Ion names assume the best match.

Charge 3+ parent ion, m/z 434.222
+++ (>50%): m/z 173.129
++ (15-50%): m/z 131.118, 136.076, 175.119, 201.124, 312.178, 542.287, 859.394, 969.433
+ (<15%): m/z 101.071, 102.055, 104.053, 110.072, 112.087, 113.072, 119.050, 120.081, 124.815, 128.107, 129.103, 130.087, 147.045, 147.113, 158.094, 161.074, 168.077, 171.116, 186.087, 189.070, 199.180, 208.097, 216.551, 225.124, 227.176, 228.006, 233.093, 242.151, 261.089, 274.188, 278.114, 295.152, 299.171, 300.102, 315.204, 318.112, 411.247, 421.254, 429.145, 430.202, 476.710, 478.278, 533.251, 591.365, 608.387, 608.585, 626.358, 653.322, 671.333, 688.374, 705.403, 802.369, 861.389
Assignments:
| m/z | ion |
|---|---|
| 101.071 | immonium Q |
| 102.055 | immonium E |
| 104.053 | immonium M |
| 110.072 | immonium H |
| 112.087 | immonium R-NH3 |
| 158.094 | y1-NH3+ |
| 161.074 | int. GM-CO |
| 173.129 | a2+ |
| 175.119 | y1+ |
| 186.087 | int. QG |
| 189.070 | int. GM |
| 199.180 | int. LL-CO |
| 201.124 | b2+ |
| 227.176 | int. LL |
| 242.151 | int. LQ |
| 261.089 | int. ME |
| 295.152 | y2-NH3+ |
| 299.171 | int. LQG |
| 300.102 | int. GME-H2O |
| 312.178 | y2+ |
| 318.112 | int. GME |
| 411.247 | y3+ |
| 430.202 | y7++ |
| 542.287 | y4+ |
| 653.322 | y5-H2O+ |
| 671.333 | y5+ |
| 802.369 | y6+ |
| 859.394 | y7+ |
| 969.433 | y8-H2O+ |
Interpretation: SLLQGMEMVHR - secure
Theoretical neutral mass: 1299.6428 Da | Protein: Protein GrpE (grpE, P15874) | Protein positions: 111-121 | Residues the ladder does not order: S1-L2, L3-Q4

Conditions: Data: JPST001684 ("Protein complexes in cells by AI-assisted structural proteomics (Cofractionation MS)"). Species of origin: Bacillus subtilis subsp. subtilis str. 168. Digest: trypsin. Spectrometer: Q Exactive.